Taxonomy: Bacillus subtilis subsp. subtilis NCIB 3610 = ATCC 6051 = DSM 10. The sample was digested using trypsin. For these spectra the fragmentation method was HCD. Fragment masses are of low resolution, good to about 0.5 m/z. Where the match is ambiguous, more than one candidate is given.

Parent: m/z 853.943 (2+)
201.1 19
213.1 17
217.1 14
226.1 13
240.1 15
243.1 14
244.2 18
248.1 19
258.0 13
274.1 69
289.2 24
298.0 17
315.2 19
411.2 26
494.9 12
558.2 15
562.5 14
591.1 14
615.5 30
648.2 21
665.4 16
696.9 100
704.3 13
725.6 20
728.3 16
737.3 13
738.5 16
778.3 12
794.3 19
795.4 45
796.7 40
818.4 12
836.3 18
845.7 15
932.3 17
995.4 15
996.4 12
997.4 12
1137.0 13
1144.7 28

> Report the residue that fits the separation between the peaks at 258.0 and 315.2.
The match is glycine (G): gap 57.2, residue mass 57.0.

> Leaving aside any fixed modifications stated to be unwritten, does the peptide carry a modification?
No, nothing to report.

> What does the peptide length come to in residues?
Residues: 16.

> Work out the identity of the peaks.
y2 +TK at 248.1, y3 +Y at 411.2, y4 +F at 558.2, y6 +LG at 728.3, y12++ at 696.9, y13++ +G at 725.6, y15++ +SV at 818.4, b3 +ASV at 258.0, b4 +G at 315.2, b3-H2O at 240.1

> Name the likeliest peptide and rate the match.
ASVGPPQNDLLGFYTK
Match confidence: near certain, 99%
Not ruled out: none close